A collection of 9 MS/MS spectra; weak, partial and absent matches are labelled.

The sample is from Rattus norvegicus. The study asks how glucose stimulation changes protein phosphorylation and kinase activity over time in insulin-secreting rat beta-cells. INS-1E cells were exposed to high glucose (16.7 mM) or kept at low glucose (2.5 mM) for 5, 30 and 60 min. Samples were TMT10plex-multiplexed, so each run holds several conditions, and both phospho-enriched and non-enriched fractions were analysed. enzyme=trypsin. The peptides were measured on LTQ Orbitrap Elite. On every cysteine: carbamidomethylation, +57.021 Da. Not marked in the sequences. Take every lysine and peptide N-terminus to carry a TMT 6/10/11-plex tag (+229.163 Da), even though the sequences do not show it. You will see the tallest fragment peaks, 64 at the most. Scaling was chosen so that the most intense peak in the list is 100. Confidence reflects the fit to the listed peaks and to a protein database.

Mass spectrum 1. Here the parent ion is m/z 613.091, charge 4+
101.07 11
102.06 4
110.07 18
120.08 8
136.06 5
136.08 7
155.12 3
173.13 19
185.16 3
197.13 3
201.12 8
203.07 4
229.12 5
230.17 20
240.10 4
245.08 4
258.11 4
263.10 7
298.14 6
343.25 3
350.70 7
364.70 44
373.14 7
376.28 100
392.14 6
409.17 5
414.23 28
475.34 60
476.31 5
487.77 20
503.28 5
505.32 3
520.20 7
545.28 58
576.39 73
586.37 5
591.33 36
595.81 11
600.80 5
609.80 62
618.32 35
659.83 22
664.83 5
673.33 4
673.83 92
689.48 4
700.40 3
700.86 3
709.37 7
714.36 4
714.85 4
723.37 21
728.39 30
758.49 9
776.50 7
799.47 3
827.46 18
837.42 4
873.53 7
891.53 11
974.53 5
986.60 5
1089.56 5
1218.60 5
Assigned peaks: 376.28 = y(1) +K | 475.34 = y(2) +V | 576.39 = y(3) +T | 689.48 = y(4) +L | 776.50 = y(5) +S | 891.53 = y(6) +D | 476.31 = b(2) +FV | 591.33 = b(3) +D | 728.39 = b(4) +H | 364.70 = b(4)^2+ | 827.46 = b(5) +V | 414.23 = b(5)^2+ | 974.53 = b(6) +F | 487.77 = b(6)^2+ | 1089.56 = b(7) +D | 545.28 = b(7)^2+ | 1218.60 = b(8) +E | 609.80 = b(8)^2+ | 673.83 = b(9)^2+ +Q | 723.37 = b(10)^2+ +V | 837.42 = b(12)^2+ +ID | 758.49 = y(5)-H2O | 873.53 = y(6)-H2O | 986.60 = y(7)-H2O | 600.80 = b(8)-H2O^2+ | 664.83 = b(9)-H2O^2+ | 714.36 = b(10)-H2O^2+ | 714.85 = b(10)-NH3^2+ | 700.40 = a(4) | 799.47 = a(5) | 173.13 = SL-CO internal | 201.12 = SL internal | 203.07 = DS internal | 229.12 = ID internal | 240.10 = EQ-H2O internal | 245.08 = DE internal | 258.11 = EQ internal | 263.10 = FD internal | 373.14 = DEQ internal | 392.14 = FDE internal | 520.20 = FDEQ internal | 101.07 = Q immonium | 102.06 = E immonium | 110.07 = H immonium | 120.08 = F immonium | 230.17 = cleaved tag
Rank 1: FVDHVFDEQVIDSLTVK
Estimated probability: 99%
Modified residues: only the fixed ones | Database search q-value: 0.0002 | From protein: Dolichyl-diphosphooligosaccharide--protein glycosyltransferase subunit 1 (Rpn1, P07153)

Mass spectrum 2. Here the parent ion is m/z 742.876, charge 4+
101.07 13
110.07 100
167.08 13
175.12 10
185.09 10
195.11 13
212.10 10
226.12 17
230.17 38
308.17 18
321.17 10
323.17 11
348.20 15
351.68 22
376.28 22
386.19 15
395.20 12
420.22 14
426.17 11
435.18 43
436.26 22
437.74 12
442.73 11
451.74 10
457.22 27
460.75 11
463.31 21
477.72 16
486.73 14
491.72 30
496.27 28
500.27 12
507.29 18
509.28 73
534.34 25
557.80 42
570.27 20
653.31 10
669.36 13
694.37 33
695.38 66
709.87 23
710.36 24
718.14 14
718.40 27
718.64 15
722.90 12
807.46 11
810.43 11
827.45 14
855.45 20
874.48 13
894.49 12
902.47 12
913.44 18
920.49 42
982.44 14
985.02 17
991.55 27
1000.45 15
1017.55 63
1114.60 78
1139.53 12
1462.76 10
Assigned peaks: 175.12 = y(1) +R | 695.38 = y(6) | 348.20 = y(6)^2+ | 920.49 = y(8) +PQ | 460.75 = y(8)^2+ | 1017.55 = y(9) +P | 509.28 = y(9)^2+ | 1114.60 = y(10) +P | 557.80 = y(10)^2+ | 1462.76 = y(13) +PNH | 985.02 = y(18)^2+ | 1000.45 = b(6) | 308.17 = b(3)-H3PO4^2+ | 351.68 = b(4)-H3PO4^2+ | 395.20 = b(5)-H3PO4^2+ | 435.18 = b(5)-H2O^2+ | 902.47 = b(6)-H3PO4 | 982.44 = b(6)-H2O | 451.74 = b(6)-H3PO4^2+ | 491.72 = b(6)-H2O^2+ | 500.27 = b(7)-H3PO4^2+ | 669.36 = b(10)-H3PO4^2+ | 810.43 = b(13)-H3PO4^2+ | 195.11 = PP internal | 212.10 = PN internal | 226.12 = PQ internal | 323.17 = PPQ internal | 420.22 = PPPQ internal | 436.26 = PPIQ internal | 507.29 = PPIQA internal | 101.07 = Q immonium | 110.07 = H immonium | 230.17 = cleaved tag
Rank 1: RCS[Phospho]SSLPPIQAPNHPPPQPPTQPR
Estimated probability: 80%
Other contenders: RCSS[Phospho]SLPPIQAPNHPPPQPPTQPR, 20%
From protein: Rho GTPase-activating protein 17 (Arhgap17, Q99N37)

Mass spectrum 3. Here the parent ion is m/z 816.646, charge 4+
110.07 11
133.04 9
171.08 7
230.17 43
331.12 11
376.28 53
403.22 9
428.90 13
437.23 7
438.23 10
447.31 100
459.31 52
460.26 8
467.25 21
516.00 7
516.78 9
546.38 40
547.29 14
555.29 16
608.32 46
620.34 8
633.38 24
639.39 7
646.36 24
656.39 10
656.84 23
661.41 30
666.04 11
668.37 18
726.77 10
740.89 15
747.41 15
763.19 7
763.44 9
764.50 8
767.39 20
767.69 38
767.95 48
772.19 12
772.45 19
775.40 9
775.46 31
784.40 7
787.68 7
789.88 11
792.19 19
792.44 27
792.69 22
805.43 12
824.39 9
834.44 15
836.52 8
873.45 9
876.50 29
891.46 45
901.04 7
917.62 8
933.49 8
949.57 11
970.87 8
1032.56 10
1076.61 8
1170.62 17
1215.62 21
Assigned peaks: 376.28 = y(1) +K | 447.31 = y(2) +A | 546.38 = y(3) +V | 661.41 = y(4) +D | 876.50 = y(6) +TN | 1076.61 = y(8) +SL | 555.29 = b(3) +GMH | 668.37 = b(4) +I | 805.43 = b(5) +H | 403.22 = b(5)^2+ | 933.49 = b(6) +Q | 467.25 = b(6)^2+ | 1032.56 = b(7) +V | 516.78 = b(7)^2+ | 789.88 = b(13)^2+ | 1215.62 = b(10)-H3PO4 | 608.32 = b(10)-H3PO4^2+ | 656.84 = b(11)-H3PO4^2+ | 740.89 = b(13)-H3PO4^2+ | 784.40 = b(14)-H3PO4^2+ | 824.39 = b(14)-H2O^2+ | 331.12 = TND internal | 110.07 = H immonium | 133.04 = C(cam) immonium | 230.17 = cleaved tag
Rank 1: GMHIHQVGGS[Phospho]PPASSTSSCSLTNDVAK
Estimated probability: 99%
Modified residues: phosphorylation on S10 | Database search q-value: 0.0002 | From protein: Regulatory associated protein of MTOR, complex 1 (Rptor, D3ZDU2)

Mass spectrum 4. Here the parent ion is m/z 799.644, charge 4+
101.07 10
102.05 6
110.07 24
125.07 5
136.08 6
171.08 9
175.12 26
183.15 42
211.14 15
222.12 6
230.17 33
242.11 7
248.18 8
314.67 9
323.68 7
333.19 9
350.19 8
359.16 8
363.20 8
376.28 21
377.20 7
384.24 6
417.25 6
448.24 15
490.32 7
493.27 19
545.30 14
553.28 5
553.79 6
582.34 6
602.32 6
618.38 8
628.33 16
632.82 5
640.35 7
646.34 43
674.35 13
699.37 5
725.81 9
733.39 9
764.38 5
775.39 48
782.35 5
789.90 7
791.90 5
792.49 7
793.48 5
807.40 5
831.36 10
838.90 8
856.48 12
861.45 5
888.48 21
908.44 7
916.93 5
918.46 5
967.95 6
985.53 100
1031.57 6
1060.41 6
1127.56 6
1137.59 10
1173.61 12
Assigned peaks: 175.12 = y(1) +R | 417.25 = y(3) +IE | 674.35 = y(5) +EQ | 775.39 = y(6) +T | 888.48 = y(7) +I | 985.53 = y(8) +P | 493.27 = y(8)^2+ | 1173.61 = y(10) +ST | 377.20 = b(1) +M[Oxidation] | 448.24 = b(2) +A | 646.34 = b(4) +PT | 856.48 = b(6) +PI | 838.90 = b(13)^2+ | 384.24 = b(2)-CH4SO | 582.34 = b(4)-CH4SO | 628.33 = b(4)-H2O | 640.35 = b(10)-H3PO4^2+ | 789.90 = b(13)-H3PO4^2+ | 916.93 = b(15)-H2O^2+ | 183.15 = PI-CO internal | 211.14 = PI internal | 359.16 = TEQ internal | 101.07 = Q immonium | 102.05 = E immonium | 230.17 = cleaved tag
Rank 1: M[Oxidation]APTPIPTRS[Phospho]PSDSSTASTPITEQIER
Estimated probability: 85%
Other contenders: M[Oxidation]APTPIPT[Phospho]RSPSDSSTASTPITEQIER, 10%
Modified residues: oxidation on M1 and phosphorylation on S10 | From protein: Drebrin (Dbn1, Q07266)

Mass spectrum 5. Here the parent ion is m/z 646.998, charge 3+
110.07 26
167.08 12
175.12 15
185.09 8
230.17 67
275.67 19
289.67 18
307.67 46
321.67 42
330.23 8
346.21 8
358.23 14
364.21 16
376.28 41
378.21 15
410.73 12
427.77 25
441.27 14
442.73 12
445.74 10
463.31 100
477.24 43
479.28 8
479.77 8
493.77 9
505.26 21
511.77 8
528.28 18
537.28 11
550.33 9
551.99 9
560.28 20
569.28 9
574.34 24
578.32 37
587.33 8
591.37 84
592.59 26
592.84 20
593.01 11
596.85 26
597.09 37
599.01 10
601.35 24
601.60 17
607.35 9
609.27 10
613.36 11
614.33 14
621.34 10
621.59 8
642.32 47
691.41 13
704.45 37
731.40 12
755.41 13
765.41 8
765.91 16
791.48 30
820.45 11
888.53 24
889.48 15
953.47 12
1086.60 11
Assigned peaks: 376.28 = y(1) +K | 463.31 = y(2) +S | 591.37 = y(3) +Q | 704.45 = y(4) +L | 791.48 = y(5) +S | 888.53 = y(6) +P | 358.23 = b(1) +Q | 505.26 = b(2) +M[Oxidation] | 642.32 = b(3) +H | 321.67 = b(3)^2+ | 755.41 = b(4) +L | 378.21 = b(4)^2+ | 442.73 = b(5)^2+ +E | 574.34 = y(3)-NH3 | 479.28 = y(7)-H3PO4^2+ | 1086.60 = y(8)-H3PO4 | 441.27 = b(2)-CH4SO | 578.32 = b(3)-CH4SO | 691.41 = b(4)-CH4SO | 820.45 = b(5)-CH4SO | 953.47 = b(6)-H3PO4 | 477.24 = b(6)-H3PO4^2+ | 569.28 = b(8)-H3PO4^2+ | 609.27 = b(8)-H2O^2+ | 330.23 = a(1) | 167.08 = PS-H2O internal | 185.09 = PS internal | 110.07 = H immonium | 230.17 = cleaved tag
Rank 1: QM[Oxidation]HLES[Phospho]PSLQSK
Estimated probability: 99%
Modified residues: oxidation on M2 and phosphorylation on S6 | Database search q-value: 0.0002 | From protein: Serine/arginine repetitive matrix 2 (Srrm2, A0A8I6A2Y2)

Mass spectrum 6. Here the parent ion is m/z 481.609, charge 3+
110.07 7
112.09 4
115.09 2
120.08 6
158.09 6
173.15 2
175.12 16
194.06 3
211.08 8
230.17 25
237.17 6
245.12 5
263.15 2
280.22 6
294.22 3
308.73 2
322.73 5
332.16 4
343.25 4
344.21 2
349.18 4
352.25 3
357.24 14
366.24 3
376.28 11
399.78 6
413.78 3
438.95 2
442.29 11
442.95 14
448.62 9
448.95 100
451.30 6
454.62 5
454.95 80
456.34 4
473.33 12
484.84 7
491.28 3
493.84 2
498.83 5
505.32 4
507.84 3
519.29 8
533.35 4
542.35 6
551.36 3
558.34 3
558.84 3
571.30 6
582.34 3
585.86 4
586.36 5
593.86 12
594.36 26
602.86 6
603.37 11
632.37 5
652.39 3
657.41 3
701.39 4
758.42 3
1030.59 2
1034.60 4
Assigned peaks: 175.12 = y(1) +R | 349.18 = y(3) +SS | 519.29 = y(5) +GI | 632.37 = y(6) +L | 294.22 = b(1)^2+ +K | 322.73 = b(2)^2+ +G | 491.28 = b(5)^2+ +S[Phospho]LG | 158.09 = y(1)-NH3 | 245.12 = y(2)-NH3 | 332.16 = y(3)-NH3 | 701.39 = y(7)-H3PO4 | 758.42 = y(8)-H3PO4 | 357.24 = b(3)-H3PO4^2+ | 413.78 = b(4)-H3PO4^2+ | 442.29 = b(5)-H3PO4^2+ | 498.83 = b(6)-H3PO4^2+ | 542.35 = b(7)-H3PO4^2+ | 582.34 = b(7)-H2O^2+ | 448.95 = prec-H3PO4^3+ | 112.09 = R-NH3 immonium | 230.17 = cleaved tag
Rank 1: KGS[Phospho]LGISSR
Estimated probability: 99%
Modified residues: phosphorylation on S3 | From protein: Rho guanine nucleotide exchange factor 1 (Arhgef1, Q9Z1I6)

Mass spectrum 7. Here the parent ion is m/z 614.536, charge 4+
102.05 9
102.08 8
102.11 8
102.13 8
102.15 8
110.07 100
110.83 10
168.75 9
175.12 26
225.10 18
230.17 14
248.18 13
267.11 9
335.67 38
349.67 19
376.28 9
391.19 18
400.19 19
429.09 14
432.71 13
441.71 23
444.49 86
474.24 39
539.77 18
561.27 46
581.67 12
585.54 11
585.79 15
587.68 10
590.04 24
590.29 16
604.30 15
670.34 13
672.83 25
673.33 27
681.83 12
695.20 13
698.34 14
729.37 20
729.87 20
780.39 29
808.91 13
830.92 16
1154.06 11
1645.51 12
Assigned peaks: 175.12 = y(1) +R | 474.24 = b(2) +ED | 561.27 = b(3) +S | 698.34 = b(4) +H | 349.67 = b(4)^2+ | 400.19 = b(5)^2+ +T | 539.77 = y(9)-H3PO4^2+ | 604.30 = y(10)-H3PO4^2+ | 672.83 = y(11)-H3PO4^2+ | 729.37 = y(12)-H3PO4^2+ | 391.19 = b(5)-H2O^2+ | 441.71 = b(6)-H2O^2+ | 681.83 = b(10)-H3PO4^2+ | 670.34 = a(4) | 590.04 = prec-H3PO4^4+ | 225.10 = SH internal | 267.11 = HE internal | 102.05 = E immonium | 110.07 = H immonium | 230.17 = cleaved tag | 590.29 = prec-H3PO4^4+ 13C | 673.33 = y(11)-H3PO4^2+ 13C | 729.87 = y(12)-H3PO4^2+ 13C
Rank 1: EDSHTTLHET[Phospho]TNRQSYAR
Estimated probability: 40%
Other contenders: EDSHTTLHETTNRQS[Phospho]YAR, 40%; EDSHTTLHETT[Phospho]NRQSYAR, 20%
From protein: Phospholipid phosphatase 1 (Plpp1, O08564)

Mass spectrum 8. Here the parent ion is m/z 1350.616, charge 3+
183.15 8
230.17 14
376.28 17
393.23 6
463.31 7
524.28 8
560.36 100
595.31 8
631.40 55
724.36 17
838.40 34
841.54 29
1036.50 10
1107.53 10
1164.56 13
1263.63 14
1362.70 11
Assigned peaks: 376.28 = y(1) +K | 463.31 = y(2) +S | 560.36 = y(3) +P | 631.40 = y(4) +A | 841.54 = y(6) +PI | 393.23 = b(1) +Y | 524.28 = b(2) +M | 595.31 = b(3) +A | 724.36 = b(4) +E | 838.40 = b(5) +N | 1036.50 = b(7) +PT | 1107.53 = b(8) +A | 1164.56 = b(9) +G | 1263.63 = b(10) +V | 1362.70 = b(11) +V | 230.17 = cleaved tag
Rank 1: YMAENPTAGVVQEEEEDNLEYDS[Phospho]DGNPIAPSK
Estimated probability: 70%
Other contenders: YMAENPTAGVVQEEEEDNLEY[Phospho]DSDGNPIAPSK, 15%
From protein: ATP-dependent RNA helicase DDX42 (Ddx42, A0A8I5ZLP6)

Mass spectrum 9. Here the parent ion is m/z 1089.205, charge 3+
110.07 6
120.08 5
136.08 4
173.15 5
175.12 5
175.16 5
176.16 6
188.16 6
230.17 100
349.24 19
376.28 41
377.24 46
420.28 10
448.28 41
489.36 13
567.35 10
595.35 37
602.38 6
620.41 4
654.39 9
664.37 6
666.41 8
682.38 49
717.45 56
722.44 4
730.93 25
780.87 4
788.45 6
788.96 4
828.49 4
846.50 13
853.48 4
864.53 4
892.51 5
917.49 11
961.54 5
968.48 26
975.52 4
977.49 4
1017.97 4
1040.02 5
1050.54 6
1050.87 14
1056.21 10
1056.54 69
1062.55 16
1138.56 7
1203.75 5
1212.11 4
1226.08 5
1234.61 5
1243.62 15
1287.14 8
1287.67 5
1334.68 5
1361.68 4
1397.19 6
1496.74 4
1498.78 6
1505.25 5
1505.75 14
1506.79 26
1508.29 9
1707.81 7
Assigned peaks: 376.28 = y(1) +K | 489.36 = y(2) +L | 717.45 = y(4) +PM | 846.50 = y(5) +E | 1203.75 = y(6) +K | 602.38 = y(6)^2+ | 666.41 = y(7)^2+ +Q | 730.93 = y(8)^2+ +E | 788.45 = y(9)^2+ +D | 917.49 = y(11)^2+ +EE | 377.24 = b(1) +F | 448.28 = b(2) +A | 595.35 = b(3) +F | 682.38 = b(4) +S | 892.51 = b(6) +PL | 828.49 = y(5)-H2O | 1138.56 = y(15)-H3PO4^2+ | 1243.62 = y(17)-H3PO4^2+ | 1287.14 = y(18)-H3PO4^2+ | 664.37 = b(4)-H2O | 961.54 = b(7)-H3PO4 | 1226.08 = b(17)-H3PO4^2+ | 349.24 = a(1) | 420.28 = a(2) | 567.35 = a(3) | 654.39 = a(4) | 1056.54 = prec-H3PO4^3+ | 120.08 = F immonium | 230.17 = cleaved tag
Rank 1: FAFSPLS[Phospho]EEDEEDEQKEPMLK
Estimated probability: 99%
Modified residues: phosphorylation on S7 | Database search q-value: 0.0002 | From protein: Transmembrane protein 87A (Predicted) (Tmem87a, A6HPI7)